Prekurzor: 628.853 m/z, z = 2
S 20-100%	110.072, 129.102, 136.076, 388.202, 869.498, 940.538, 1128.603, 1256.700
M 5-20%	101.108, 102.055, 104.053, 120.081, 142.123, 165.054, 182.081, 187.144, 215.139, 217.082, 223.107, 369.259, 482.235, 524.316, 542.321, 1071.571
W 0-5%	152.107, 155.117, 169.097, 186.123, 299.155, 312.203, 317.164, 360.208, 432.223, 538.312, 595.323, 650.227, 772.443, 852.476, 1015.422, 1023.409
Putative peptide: KGMAPALRHLY (secure)
Calculated mass: 1255.6859 Da; Bond coverage: 7 of 10; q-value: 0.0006; Protein: Plasminogen activator inhibitor 1 (SERPINE1, P05121); Taxon: Homo sapiens; Precursor neutral mass: 1255.691 Da; Stretches of unproven order: A6-R8, H9-L10
Peaks accounted for: 101.108 -> a_1; 104.053 -> imm. M; 110.072 -> imm. H; 136.076 -> imm. Y; 169.097 -> b_2-17; 182.081 -> y_1; 186.123 -> b_2; 299.155 -> b_3-18; 317.164 -> b_3; 360.208 -> a_4; 388.202 -> b_4; 432.223 -> y_3; 538.312 -> b_10^2+; 772.443 -> y_6; 852.476 -> y_7-17; 869.498 -> y_7; 940.538 -> y_8; 1071.571 -> y_9; 1128.603 -> y_10

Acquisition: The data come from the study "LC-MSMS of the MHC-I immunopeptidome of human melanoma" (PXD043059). Sample origin: Homo sapiens. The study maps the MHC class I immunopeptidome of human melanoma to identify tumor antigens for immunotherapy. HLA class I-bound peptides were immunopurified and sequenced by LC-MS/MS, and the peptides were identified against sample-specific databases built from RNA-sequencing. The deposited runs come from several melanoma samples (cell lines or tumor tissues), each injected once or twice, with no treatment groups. Experimental condition: extract: MHC class I immunoprecipitated peptides. Protease: none. Spectra were acquired on orbitrap.